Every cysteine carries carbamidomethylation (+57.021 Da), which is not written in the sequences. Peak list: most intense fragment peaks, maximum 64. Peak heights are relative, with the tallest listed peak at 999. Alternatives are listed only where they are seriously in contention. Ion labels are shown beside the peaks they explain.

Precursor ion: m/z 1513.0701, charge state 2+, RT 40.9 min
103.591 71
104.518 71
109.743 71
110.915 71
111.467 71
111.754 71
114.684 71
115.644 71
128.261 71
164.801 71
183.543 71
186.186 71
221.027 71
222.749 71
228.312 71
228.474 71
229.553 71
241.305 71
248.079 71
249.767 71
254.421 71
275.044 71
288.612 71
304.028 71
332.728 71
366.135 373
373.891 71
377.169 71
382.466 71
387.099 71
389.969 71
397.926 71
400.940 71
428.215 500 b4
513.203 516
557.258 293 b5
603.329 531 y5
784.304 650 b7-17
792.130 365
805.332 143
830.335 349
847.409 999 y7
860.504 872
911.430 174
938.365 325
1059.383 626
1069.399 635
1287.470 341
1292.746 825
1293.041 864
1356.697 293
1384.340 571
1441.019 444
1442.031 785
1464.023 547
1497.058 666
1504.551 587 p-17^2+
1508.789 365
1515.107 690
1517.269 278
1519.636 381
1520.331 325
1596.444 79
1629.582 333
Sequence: ENAIEDEEEEEEEDDDEEEDDLEVK (0.60)

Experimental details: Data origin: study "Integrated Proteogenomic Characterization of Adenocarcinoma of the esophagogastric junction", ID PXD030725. Organism: Homo sapiens. Enzyme used for proteolysis: trypsin. The mass spectrometer used for acquisition was autoflex.